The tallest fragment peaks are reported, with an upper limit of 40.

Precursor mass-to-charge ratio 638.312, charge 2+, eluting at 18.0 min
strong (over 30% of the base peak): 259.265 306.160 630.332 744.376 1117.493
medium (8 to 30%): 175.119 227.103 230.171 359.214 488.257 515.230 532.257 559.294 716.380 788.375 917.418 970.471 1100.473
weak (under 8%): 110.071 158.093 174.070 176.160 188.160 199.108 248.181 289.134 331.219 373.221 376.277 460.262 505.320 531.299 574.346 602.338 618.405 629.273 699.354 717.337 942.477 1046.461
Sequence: (+229.16)-EEAANPEMR
Chance of being right: 99%
Also possible: none in contention
Modified residues: a TMT 6/10/11-plex tag on the N-terminus | Formula: C49[13C]4H87N14[15N]O19S | Explained intensity: 59% | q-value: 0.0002 | Order taken from the database: P6-E7
Peaks accounted for: 175.119 = y1; 306.160 = y2; 532.257 = y4; 717.337 = y6; 788.375 = y7; 917.418 = y8; 359.214 = b1; 488.257 = b2; 559.294 = b3; 630.332 = b4; 744.376 = b5; 970.471 = b7; 158.093 = y1-NH3; 289.134 = y2-NH3; 515.230 = y4-NH3; 629.273 = y5-NH3; 331.219 = a1; 460.262 = a2; 531.299 = a3; 602.338 = a4; 716.380 = a5; 942.477 = a7; 199.108 = internal PE-CO; 227.103 = internal PE; 230.171 = cleaved tag

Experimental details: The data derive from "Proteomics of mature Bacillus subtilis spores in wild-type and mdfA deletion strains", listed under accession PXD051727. Material from Bacillus subtilis PY79 was analysed. Cleaved with trypsin. Note that the instrument was Orbitrap Fusion.